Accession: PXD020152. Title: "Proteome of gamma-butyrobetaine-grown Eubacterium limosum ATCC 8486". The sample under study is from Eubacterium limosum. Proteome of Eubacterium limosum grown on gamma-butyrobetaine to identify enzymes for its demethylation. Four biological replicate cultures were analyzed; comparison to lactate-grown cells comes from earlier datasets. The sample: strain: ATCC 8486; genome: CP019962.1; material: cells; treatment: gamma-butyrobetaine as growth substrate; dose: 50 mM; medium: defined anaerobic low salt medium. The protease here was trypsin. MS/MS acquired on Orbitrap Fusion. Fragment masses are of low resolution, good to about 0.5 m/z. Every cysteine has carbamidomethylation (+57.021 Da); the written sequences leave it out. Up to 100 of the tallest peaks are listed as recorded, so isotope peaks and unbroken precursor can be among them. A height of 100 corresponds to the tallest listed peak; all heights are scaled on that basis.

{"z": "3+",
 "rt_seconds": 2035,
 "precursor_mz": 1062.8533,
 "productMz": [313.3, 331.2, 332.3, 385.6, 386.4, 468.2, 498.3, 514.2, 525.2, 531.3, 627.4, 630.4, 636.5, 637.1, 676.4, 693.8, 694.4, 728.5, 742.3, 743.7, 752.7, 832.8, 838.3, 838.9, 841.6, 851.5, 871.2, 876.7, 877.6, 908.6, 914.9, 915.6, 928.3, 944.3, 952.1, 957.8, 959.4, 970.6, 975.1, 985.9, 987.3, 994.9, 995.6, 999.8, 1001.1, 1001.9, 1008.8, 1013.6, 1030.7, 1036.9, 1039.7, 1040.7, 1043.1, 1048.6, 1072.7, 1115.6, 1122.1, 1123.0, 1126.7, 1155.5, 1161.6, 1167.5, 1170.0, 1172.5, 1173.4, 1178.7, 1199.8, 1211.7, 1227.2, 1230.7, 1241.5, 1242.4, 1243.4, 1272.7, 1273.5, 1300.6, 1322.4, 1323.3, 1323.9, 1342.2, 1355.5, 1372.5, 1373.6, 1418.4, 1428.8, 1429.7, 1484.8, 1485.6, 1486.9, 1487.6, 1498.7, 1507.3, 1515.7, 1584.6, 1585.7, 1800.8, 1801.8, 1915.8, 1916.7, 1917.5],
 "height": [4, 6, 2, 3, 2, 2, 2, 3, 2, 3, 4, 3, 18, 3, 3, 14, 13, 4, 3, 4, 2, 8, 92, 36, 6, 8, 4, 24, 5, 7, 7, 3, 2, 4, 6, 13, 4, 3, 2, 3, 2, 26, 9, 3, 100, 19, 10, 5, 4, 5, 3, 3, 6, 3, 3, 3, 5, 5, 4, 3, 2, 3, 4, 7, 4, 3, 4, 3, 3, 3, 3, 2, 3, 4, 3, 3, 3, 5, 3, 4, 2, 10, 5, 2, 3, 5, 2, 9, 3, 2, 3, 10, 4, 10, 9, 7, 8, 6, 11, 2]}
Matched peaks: 331.2: y2; 636.5: y11++; 693.8: y12++; 851.5: y15++; 1122.1: y20++; 838.3: y22+++; 876.7: y23+++; 1001.1: y26+++; 944.3: b8; 1372.5: b12; 1485.6: b13; 1584.6: b14; 1800.8: b16; 1915.8: b17; 1428.8: b26++; 525.2: y4-H2O; 994.9: y26-H2O+++; 1355.5: b12-NH3; 957.8: y25+++ or y17++; 1373.6: b12 isotope; 1585.7: b14 isotope; 1801.8: b16 isotope
Putative IDs:
1) ADEEDDIRVETVLVTDDVVSSENIPDRR, 0.90
Formula: C131H216N38O54; Calculated monoisotopic mass: 3185.5324 Da; Intensity explained: 51%; Backbone bonds with an ion: 10 of 27; Neutral mass: 3185.538 Da; Stretches of unproven order: A1-D2, E3-D5, I7-R8, V9-V12, T15-D16, V18-D26